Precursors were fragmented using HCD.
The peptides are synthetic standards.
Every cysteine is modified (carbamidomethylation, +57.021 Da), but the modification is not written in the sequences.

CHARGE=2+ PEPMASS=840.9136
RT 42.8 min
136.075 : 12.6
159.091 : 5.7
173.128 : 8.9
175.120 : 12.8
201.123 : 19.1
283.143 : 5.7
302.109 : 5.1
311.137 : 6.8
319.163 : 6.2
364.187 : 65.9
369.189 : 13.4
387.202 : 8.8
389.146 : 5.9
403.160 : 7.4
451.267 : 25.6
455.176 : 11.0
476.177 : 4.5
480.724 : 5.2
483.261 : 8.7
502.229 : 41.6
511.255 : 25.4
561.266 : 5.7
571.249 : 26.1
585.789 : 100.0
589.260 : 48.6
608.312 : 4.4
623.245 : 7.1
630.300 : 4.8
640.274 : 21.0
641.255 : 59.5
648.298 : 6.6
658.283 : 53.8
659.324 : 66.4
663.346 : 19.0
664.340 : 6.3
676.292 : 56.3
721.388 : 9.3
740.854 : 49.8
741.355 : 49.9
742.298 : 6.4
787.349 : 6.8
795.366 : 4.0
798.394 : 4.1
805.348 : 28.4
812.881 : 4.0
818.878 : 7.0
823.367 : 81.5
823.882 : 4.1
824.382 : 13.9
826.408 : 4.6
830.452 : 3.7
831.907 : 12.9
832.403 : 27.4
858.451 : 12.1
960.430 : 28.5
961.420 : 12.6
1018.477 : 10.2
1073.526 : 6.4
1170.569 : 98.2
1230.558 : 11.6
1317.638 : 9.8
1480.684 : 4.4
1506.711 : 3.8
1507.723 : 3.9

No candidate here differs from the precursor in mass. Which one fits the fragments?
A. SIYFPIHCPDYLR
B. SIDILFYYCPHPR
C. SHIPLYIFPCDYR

Answer: A, SIYFPIHCPDYLR. Ion matches (b and y): 21 for A, 5 for B and 2 for C.

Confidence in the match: confident, 99%
Explained peaks:
| m/z | ion |
|---|---|
| 175.120 | y1 |
| 451.267 | y3 |
| 663.346 | y5 |
| 823.367 | y6 |
| 960.430 | y7 |
| 480.724 | y7²⁺ |
| 1073.526 | y8 |
| 1170.569 | y9 |
| 585.789 | y9²⁺ |
| 1317.638 | y10 |
| 659.324 | y10²⁺ |
| 740.854 | y11²⁺ |
| 201.123 | b2 |
| 364.187 | b3 |
| 511.255 | b4 |
| 608.312 | b5 |
| 721.388 | b6 |
| 858.451 | b7 |
| 1018.477 | b8 |
| 1230.558 | b10 |
| 1506.711 | b12 |
| 173.128 | a2 |
| 483.261 | a4 |
| 830.452 | a7 |
| 831.907 | precursor-H2O²⁺ |
| 832.403 | precursor-NH3²⁺ |
| 283.143 | internal YF-CO |
| 311.137 | internal YF |
| 136.075 | imm. Y |
| 741.355 | y11²⁺+i |
| 1507.723 | b12+i |